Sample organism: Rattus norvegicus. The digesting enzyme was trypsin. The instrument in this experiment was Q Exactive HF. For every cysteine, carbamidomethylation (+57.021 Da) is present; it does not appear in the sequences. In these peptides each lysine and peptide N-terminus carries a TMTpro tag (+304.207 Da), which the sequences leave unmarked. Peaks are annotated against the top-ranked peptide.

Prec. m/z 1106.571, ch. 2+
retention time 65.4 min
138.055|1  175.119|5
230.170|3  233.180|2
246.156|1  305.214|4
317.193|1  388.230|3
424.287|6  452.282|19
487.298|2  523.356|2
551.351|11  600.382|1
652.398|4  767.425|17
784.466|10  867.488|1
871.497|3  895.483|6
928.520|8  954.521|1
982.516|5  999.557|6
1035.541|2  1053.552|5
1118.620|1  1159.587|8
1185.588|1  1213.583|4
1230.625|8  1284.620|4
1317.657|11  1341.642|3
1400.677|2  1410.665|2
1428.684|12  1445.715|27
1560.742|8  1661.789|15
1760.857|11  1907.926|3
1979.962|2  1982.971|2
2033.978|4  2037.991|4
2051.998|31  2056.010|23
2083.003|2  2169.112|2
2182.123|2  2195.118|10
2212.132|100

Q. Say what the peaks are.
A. y_1 +R 175.119, y_2 +A 246.156, y_3 +A 317.193, y_4 +A 388.230, y_5 +V 487.298, y_6 +L 600.382, y_8 +PS 784.466, y_9 +S 871.497, y_10 +G 928.520, y_11 +A 999.557, y_12 +C 1159.587, y_13 +A 1230.625, y_14 +S 1317.657, y_15 +Q 1445.715, y_16 +D 1560.742, y_17 +T 1661.789, y_18 +V 1760.857, b_1 +F 452.282, b_2 +V 551.351, b_3 +T 652.398, b_4 +D 767.425, b_5 +Q 895.483, b_6 +S 982.516, b_7 +A 1053.552, b_8 +C 1213.583, b_9 +A 1284.620, b_10 +G 1341.642, b_11 +S 1428.684, b_7-18 1035.541, b_11-18 1410.665, a_1 424.287, a_2 523.356, a_5 867.488, a_6 954.521, a_8 1185.588, a_11 1400.677, p 2212.132, intact tag 305.214

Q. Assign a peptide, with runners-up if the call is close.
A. FVTDQSACAGSPSLVAAAR, 99%

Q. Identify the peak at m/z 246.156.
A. m/z 246.156: y_2, the last 2 residues (AR), charge 1+.

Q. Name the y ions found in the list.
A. y1, y2, y3, y4, y5, y6, y8, y9, y10, y11, y12, y13, y14, y15, y16, y17 and y18.

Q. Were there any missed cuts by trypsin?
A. None present.